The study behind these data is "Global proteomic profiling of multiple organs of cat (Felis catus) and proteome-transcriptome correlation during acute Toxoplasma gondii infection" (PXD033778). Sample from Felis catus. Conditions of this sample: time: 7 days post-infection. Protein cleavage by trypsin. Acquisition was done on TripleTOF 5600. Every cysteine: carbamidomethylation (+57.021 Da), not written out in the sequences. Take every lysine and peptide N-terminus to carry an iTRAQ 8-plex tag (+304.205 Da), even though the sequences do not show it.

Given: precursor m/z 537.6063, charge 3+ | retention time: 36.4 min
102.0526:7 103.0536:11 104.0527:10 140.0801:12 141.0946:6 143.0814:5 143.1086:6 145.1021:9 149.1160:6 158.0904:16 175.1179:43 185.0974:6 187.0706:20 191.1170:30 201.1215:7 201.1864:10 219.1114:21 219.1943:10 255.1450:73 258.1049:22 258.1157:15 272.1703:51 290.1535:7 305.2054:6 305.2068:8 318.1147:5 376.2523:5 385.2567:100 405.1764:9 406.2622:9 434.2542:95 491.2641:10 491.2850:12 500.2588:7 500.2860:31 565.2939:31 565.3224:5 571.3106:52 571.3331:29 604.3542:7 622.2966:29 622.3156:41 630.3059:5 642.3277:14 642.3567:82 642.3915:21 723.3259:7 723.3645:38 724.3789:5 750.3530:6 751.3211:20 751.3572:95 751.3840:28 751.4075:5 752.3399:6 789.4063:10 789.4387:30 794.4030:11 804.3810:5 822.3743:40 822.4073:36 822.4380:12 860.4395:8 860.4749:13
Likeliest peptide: EMGEAFAADIPR
Certainty: secure, 99%
Close rivals: nothing close
Matched intensity: 68%
Backbone bonds with an ion: 11 of 11
Source protein: AP-2 complex subunit alpha (AP2A1, A0ABI7ZEH1)
Precursor neutral mass: 1609.797 Da
Interpreted peaks:
104.0527 → immonium M
143.0814 → AA internal
158.0904 → y1-NH3
175.1179 → y1
187.0706 → GE internal
191.1170 → AF-CO internal
219.1114 → AF internal
255.1450 → y2-NH3
272.1703 → y2
385.2567 → y3
405.1764 → GEAF internal
406.2622 → a1
434.2542 → b1
500.2860 → y4
565.2939 → b2
571.3106 → y5
622.3156 → b3
642.3567 → y6
723.3645 → a4
751.3572 → b4
789.4387 → y7
794.4030 → a5
804.3810 → b5-H2O
822.4073 → b5
860.4749 → y8